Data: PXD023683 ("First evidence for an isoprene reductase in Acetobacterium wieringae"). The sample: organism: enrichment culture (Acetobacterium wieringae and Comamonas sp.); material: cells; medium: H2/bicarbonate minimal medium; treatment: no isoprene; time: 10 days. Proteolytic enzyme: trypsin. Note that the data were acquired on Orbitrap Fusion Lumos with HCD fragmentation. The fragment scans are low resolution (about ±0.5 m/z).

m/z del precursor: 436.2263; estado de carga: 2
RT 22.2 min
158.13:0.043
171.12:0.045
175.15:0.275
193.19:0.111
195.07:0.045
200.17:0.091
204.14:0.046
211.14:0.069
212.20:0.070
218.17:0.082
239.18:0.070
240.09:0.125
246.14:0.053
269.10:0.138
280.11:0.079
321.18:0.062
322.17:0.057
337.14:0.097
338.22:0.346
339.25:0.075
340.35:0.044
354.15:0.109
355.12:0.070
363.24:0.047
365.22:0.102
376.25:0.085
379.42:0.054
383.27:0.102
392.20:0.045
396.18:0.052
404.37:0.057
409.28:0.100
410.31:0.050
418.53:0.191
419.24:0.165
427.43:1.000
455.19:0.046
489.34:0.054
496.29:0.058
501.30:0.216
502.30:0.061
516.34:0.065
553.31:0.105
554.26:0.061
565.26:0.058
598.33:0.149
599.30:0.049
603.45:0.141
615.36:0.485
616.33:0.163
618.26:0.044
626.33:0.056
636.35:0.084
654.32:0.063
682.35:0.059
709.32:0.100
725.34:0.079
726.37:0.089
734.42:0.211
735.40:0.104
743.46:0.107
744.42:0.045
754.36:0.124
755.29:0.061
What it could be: {"HMNIGTAK": "99%"}
Mods: none; Molecular formula: C36H62N12O11S; Calculated monoisotopic mass: 870.4382 Da; Explained intensity: 35%; Cleavages seen: 7 of 7; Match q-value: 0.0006; Measured neutral mass: 870.438 Da; Order taken from the database: none
Interpreted peaks:
y2: 218.17
y4: 376.25
y5: 489.34
y6: 603.45
y7: 734.42
b2: 269.10
b3: 383.27
b4: 496.29
b5: 553.31
b6: 654.32
b7: 725.34
y2-H2O: 200.17
b3-H2O: 365.22
b6-H2O: 636.35
precursor-H2O++: 427.43
y7 iso1: 735.40